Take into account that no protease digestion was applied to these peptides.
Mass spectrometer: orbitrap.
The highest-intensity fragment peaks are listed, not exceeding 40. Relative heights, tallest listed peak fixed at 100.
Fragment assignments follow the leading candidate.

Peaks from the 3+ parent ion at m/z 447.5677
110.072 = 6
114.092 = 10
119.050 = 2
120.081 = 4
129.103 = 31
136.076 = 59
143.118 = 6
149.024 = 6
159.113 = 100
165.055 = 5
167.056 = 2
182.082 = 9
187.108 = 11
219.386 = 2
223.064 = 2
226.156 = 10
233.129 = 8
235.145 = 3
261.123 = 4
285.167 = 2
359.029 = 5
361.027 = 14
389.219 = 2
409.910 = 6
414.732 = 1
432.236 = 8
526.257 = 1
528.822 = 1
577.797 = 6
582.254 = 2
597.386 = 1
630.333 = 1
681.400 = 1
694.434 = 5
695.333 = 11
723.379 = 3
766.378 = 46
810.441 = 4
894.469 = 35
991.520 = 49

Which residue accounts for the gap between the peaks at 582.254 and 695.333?
The difference is 113.079, which corresponds to leucine or isoleucine (L/I), residue mass 113.084.

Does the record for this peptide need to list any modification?
No, none.

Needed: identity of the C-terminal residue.
Y (tyrosine).

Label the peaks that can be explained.
182.08 y1 +Y; 582.25 y4 +RDE; 695.33 y5 +L; 766.38 y6 +A; 894.47 y7 +K; 991.52 y8 +P; 577.80 y9++ +Y; 187.11 b2 +SV; 159.11 a2; 226.16 int PK; 233.13 int YP-CO; 261.12 int YP; 389.22 int YPK; 681.40 int PKALRD; 136.08 imm. Y

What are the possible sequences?
  SVYPKALRDEY | confident

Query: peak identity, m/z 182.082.
Ion: y1. m/z: 182.082. Corresponds to the last residue (Y), charge 1+.

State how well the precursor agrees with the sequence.
From the calculated m/z, 447.5663, an error of +3.0 ppm follows.

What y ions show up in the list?
y1, y4, y5, y6, y7, y8 and y9.